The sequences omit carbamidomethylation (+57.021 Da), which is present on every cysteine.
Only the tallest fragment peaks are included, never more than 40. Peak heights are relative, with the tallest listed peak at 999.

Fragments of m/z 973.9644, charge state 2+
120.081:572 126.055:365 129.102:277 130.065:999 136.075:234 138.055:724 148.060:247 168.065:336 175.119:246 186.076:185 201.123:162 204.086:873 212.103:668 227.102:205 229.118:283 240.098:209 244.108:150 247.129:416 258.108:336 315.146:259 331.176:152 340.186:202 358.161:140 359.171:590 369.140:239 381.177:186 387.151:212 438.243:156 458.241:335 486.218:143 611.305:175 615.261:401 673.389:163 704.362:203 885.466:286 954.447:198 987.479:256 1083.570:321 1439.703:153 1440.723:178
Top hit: VEEQEPELTSTPNFVVE (0.99)
Chemical formula: C85H131N19O33
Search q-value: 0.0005
Source protein: Complement component 1 Q subcomponent-binding protein, mitochondrial (C1QBP, Q07021)
Precursor neutral mass: 1945.914 Da
Cleavage: one end was not made by the enzyme
Labelled peaks: 359.171 [internal-PNF], 120.081 [immonium F], 247.129 [y2], 615.261 [b5], 458.241 [internal-PNFV], 229.118 [b2], 148.060 [y1], 369.140 [internal-EEQ-H2O], 387.151 [internal-EEQ], 704.362 [y6], 340.186 [internal-PEL], 954.447 [b8], 201.123 [a2], 486.218 [b4], 358.161 [b3]

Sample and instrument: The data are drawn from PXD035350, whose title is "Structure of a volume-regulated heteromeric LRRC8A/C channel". Organisms in this study: Homo sapiens and Mus musculus. The proteins had been digested by trypsin. The experiment used Orbitrap Exploris 480 as its mass spectrometer.